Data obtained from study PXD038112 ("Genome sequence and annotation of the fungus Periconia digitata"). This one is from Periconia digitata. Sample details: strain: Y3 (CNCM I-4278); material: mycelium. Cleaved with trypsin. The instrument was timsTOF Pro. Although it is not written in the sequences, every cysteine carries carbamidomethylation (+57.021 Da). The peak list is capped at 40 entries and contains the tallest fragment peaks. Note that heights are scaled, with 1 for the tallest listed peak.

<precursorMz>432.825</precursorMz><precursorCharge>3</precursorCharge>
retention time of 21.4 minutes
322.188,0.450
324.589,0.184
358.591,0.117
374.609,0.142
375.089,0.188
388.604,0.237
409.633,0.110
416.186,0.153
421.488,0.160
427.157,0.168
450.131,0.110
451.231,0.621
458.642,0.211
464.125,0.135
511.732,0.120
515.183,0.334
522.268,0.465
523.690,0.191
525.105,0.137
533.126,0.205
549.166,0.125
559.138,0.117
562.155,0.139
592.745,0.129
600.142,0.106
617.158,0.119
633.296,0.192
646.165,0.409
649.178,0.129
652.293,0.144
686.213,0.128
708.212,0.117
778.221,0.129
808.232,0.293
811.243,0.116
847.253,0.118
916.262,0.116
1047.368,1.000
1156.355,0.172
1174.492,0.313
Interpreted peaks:
y2	322.19
p-NH3^3	427.16
y3	451.23
y8-NH3^2	515.18
y4	522.27
y8^2	523.69
YID[Cation:Fe]N internal	559.14
y5-H2O	633.30
b5	646.17
y7-NH3	916.26
Match: SYIDNEAEFR and an iron(III) ion in place of three protons (+52.911 Da), position not fixed by the fragments
Probability: 90%
From protein: Transaldolase (PDIGIT_LOCUS14027, A0A9W4UTG1)
Residues: 278-287
Taxon: Periconia digitata